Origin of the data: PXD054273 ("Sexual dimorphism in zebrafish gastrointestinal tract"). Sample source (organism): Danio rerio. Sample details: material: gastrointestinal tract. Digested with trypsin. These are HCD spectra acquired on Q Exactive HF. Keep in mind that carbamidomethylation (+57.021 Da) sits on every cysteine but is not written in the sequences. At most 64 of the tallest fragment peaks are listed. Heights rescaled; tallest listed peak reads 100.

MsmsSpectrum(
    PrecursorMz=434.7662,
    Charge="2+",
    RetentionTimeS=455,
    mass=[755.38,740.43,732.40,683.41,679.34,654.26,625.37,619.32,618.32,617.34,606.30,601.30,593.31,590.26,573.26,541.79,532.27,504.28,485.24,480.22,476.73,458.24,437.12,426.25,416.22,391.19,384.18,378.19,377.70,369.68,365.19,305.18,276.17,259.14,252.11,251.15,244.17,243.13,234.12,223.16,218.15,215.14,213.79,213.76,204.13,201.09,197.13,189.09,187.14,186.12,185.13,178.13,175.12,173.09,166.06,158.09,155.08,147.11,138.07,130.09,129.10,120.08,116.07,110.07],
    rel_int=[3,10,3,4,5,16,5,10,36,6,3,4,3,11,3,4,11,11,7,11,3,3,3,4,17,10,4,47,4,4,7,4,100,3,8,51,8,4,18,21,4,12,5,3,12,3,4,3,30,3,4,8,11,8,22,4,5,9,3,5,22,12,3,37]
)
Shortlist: {"KGPTQLPK": 0.90}
Intensity explained: 10% | Cleavages seen: 4 of 7 | Source protein: phosphoenolpyruvate carboxykinase (GTP) (pck2, Q6P3H6) | Protein's organism: Danio rerio | Order not shown by the fragments: P3-L6
Fragment matches: 129.10 y1-H2O, 130.09 y1-NH3, 147.11 y1, 186.12 b2, 244.17 y2, 426.25 p-NH3^2+, 625.37 b6, 683.41 y6, 740.43 y7